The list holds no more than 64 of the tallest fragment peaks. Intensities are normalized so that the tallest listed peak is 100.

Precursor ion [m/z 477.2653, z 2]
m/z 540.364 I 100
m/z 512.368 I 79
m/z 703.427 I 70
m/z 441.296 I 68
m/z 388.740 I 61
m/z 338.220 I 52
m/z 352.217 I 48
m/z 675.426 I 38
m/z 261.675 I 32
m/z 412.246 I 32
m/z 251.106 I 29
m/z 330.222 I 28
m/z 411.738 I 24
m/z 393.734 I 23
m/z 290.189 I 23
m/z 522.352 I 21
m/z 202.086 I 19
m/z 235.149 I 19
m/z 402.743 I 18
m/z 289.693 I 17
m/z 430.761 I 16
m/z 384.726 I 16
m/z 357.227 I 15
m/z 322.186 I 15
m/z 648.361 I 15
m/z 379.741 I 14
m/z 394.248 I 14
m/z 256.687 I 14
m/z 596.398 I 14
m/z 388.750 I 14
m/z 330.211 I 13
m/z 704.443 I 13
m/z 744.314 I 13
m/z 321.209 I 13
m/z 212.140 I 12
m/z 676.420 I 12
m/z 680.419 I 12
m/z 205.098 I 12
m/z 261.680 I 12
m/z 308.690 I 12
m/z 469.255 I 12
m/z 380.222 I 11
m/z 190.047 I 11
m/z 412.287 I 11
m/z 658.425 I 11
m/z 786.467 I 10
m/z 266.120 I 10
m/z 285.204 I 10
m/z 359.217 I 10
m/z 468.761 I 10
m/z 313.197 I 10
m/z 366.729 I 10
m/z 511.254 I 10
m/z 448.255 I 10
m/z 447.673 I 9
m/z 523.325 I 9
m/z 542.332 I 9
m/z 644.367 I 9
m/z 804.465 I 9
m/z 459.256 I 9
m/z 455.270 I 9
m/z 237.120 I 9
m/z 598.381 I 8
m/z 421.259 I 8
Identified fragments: y2+ +TM 251.106, b3+ +RGV 313.197, b4+ +K 441.296, b5+ +V 540.364, b6+ +Y 703.427, b6++ 352.217, b7+ +T 804.465, b7++ 402.743, b5-H2O+ 522.352, b5-NH3+ 523.325, b5-H2O++ 261.680, b7-H2O+ 786.467, b7-H2O++ 393.734, a3+ 285.204, a5+ 512.368, p-NH3++ 468.761
Peptide candidates:
- RGVKVYTM: 95%
Modified residues: none
Formula: C42H72N12O11S
Monoisotopic mass: 952.5164 Da
Precursor mass error: -0.4 ppm
Explained intensity: 40%
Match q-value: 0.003
Measured neutral mass: 952.516 Da
Stretches of unproven order: R1-V3

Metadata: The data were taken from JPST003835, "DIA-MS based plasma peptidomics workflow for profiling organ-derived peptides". Source species: Mus musculus. The study builds a DIA-MS peptidomics workflow for mouse plasma, using organ-derived peptides to make empirical spectral libraries. Peptide extracts from plasma and eleven organs were acquired by DDA and DIA, used to build libraries, and then applied to plasma DIA data. The sample: material: plasma; extract: endogenous peptide extract. Prep note: protease digestion skipped. Data acquired on timsTOF HT.